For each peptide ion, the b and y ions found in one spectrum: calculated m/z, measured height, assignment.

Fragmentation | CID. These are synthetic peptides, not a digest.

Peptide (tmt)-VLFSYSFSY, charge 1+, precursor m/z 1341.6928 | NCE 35
442.323 160 b2
589.391 300 b3
676.423 330 b4
839.486 440 b5
900.377 20 y7
926.518 599 b6
1013.461 210 y8
1073.587 430 b7
1160.619 999 b8

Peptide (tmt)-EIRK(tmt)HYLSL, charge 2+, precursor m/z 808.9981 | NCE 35
359.213 62 b1
472.297 31 b2
493.332 31 b4 2+
561.861 187 b5 2+
573.353 94 y7 2+
628.398 62 b3
629.895 999 y8 2+
632.340 31 y5
643.393 500 b6 2+
699.935 749 b7 2+
743.451 500 b8 2+
989.598 94 y6
1122.715 31 b5
1145.699 31 y7
1258.783 62 y8

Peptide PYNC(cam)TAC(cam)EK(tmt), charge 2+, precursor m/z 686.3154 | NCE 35
261.123 80 b2
368.697 20 y4 2+
375.166 250 b3
376.276 470 y1
419.221 10 y5 2+
499.236 70 y6 2+
505.318 300 y2
535.197 130 b4
556.257 320 y7 2+
636.245 130 b5
637.789 220 y8 2+
665.349 999 y3
707.282 60 b6
736.386 619 y4
837.434 529 y5
867.312 50 b7
996.355 120 b8
997.464 360 y6
1111.507 290 y7